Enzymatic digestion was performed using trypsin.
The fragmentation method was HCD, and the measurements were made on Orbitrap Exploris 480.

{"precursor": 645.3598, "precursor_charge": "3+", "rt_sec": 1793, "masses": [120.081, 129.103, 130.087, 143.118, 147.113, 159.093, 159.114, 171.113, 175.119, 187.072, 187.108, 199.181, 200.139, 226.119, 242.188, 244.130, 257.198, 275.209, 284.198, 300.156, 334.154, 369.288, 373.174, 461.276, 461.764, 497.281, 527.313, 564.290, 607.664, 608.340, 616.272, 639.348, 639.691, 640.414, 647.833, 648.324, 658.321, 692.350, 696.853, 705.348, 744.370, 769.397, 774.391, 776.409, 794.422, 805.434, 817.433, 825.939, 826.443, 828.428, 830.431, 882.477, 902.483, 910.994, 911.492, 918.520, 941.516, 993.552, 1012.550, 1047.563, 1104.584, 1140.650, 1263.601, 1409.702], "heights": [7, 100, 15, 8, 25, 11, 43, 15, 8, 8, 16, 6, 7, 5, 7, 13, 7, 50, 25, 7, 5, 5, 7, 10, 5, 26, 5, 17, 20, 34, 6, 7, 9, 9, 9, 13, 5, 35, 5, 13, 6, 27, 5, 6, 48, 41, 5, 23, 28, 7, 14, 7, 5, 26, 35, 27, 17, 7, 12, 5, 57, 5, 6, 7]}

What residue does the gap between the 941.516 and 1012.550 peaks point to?
Spacing 71.034 -> alanine (A), residue mass 71.037.

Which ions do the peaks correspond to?
y1: 147.113
y2: 275.209
y4: 461.276
y5: 608.340
y6: 794.422
y7(2+): 461.764
y8: 993.552
y8(2+): 497.281
y10(2+): 647.833
y11: 1409.702
y11(2+): 705.348
y12(2+): 769.397
y13(2+): 825.939
y14(2+): 882.477
y15(2+): 910.994
y15(3+): 607.664
b2: 171.113
b3: 284.198
b6: 640.414
b8: 941.516
b9: 1012.550
b10: 1140.650
b14(2+): 830.431
y1-H2O: 129.103
y1-NH3: 130.087
y2-H2O: 257.198
y3-NH3(2+): 187.108
y6-H2O: 776.409
y13-NH3(2+): 817.433
y15-NH3(2+): 902.483
a2: 143.118
parent-H2O(3+): 639.348
parent-NH3(3+): 639.691
internal DA: 187.072
internal AK: 200.139
internal IK: 242.188
internal KD: 244.130
internal WF: 334.154
imm. F: 120.081
imm. W: 159.093
y13(2+) isotope: 826.443
y15(2+) isotope: 911.492

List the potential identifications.
IGIIKDWDAKWFADKK
Estimated probability: 0.99